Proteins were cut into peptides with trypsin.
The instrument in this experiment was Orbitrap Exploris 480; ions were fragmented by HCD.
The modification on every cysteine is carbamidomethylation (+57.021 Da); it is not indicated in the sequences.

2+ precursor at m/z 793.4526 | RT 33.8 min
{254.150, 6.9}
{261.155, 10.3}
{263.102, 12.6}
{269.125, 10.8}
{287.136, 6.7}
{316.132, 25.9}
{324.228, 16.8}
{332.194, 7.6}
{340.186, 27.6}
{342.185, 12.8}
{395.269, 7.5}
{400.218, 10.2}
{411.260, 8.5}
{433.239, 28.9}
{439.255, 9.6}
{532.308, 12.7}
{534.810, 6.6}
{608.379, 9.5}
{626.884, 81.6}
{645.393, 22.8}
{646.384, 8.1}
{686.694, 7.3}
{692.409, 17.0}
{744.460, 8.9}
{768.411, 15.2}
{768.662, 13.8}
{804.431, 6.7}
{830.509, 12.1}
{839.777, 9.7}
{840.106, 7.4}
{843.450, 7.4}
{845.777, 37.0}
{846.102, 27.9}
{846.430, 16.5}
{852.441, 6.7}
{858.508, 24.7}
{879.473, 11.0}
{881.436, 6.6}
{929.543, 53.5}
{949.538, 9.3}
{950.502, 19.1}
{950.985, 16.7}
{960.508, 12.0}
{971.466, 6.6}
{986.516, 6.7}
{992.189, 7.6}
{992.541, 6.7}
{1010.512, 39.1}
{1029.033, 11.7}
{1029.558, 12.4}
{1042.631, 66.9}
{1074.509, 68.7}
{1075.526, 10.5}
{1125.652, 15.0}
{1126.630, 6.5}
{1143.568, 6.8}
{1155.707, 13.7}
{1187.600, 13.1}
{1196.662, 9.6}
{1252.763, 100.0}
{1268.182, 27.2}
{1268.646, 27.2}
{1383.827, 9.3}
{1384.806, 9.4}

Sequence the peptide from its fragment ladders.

The precursor is at m/z 793.4526, its charge is 2+, and its neutral mass is 1584.891 Da.

y series read C-terminus first; origin at water plus a proton (19.018):
y2 261.155: +242.137 = perhaps E + L/I, or K + N (order unknown)
y3 332.194: +71.039 = A
y4 433.239: +101.045 = T
y5 532.308: +99.069 = V
y6 645.393: +113.085 = L/I
y7 744.460: +99.067 = V
y8 858.508: +114.048 = N
y9 929.543: +71.035 = A
y10 1042.631: +113.088 = L/I
y11 1155.707: +113.076 = L/I
y12 1252.763: +97.056 = P
Last y ion to whole peptide (MH+): 333.13 = perhaps F + W (order unknown)

Sequence with mass gaps: [333.13]PLLANVLVTA[242.137]. Read L as L or I.

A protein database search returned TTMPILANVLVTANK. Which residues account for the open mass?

333.13 = TTM (calculated 333.136)
242.137 = NK (calculated 242.138)
The peptide's calculated mass is 1584.891 Da.

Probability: 0.99
Fragment assignments:
- 261.155: y2
- 269.125: int. TAN-H2O
- 287.136: int. TAN
- 316.132: b3-H2O
- 324.228: int. PIL
- 332.194: y3
- 342.185: int. MPI
- 433.239: y4
- 532.308: y5
- 608.379: int. PILANV
- 626.884: y12^2
- 645.393: y6
- 692.409: y13^2
- 744.460: y7
- 858.508: y8
- 929.543: y9
- 1042.631: y10
- 1155.707: y11
- 1252.763: y12